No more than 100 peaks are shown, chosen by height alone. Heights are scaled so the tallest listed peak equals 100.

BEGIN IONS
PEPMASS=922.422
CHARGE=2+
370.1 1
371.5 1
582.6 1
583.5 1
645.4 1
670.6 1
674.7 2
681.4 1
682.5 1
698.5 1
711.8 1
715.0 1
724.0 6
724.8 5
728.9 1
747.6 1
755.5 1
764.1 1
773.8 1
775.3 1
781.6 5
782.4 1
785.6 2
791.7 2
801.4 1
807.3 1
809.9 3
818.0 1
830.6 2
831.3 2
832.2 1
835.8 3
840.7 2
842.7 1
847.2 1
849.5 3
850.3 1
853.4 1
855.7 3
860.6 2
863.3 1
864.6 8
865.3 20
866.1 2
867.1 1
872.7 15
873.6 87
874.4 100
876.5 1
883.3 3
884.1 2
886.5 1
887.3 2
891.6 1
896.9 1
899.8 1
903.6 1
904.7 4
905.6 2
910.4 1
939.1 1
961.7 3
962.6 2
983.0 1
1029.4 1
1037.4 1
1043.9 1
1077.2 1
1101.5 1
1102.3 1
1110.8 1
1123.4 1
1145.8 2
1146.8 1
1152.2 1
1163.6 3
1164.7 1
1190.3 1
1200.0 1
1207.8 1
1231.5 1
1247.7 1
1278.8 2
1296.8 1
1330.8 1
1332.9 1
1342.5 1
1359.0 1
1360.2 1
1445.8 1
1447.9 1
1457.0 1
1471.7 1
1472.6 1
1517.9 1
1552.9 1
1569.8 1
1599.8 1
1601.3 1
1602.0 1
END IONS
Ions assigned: 961.7 y8, 1163.6 y10 +SD, 883.3 b8, 849.5 b15 2+, 1145.8 y10-H2O, 781.6 y14-H3PO4 2+, 865.3 b8-H2O, 873.6 precursor-H3PO4 2+, 884.1 b8 isotope, 962.6 y8 isotope, 1146.8 y10-H2O isotope, 1164.7 y10 isotope
Candidate sequences:
- IADVS[Phospho]DSDTSQKELQK (very strong)
Mods: phosphorylation on S5; Monoisotopic mass: 1842.8248 Da; Explained intensity: 37%

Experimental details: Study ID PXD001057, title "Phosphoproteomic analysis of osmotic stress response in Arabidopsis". Origin (species): Arabidopsis thaliana. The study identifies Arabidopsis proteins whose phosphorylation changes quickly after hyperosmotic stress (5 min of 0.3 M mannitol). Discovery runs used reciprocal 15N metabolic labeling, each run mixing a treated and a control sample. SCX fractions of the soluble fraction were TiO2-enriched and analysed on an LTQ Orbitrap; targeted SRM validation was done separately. Seedlings grown in liquid culture 10 d with 14N or 15N nitrogen; mixed 1:1 (treated/control); soluble proteins methanol/chloroform precipitated, trypsin digested, SCX fractionated, TiO2 phosphopeptide enrichment, LC-MS/MS on LTQ Orbitrap. Instrument used: LTQ Orbitrap. MS2 resolution: low (0.5 m/z tolerance).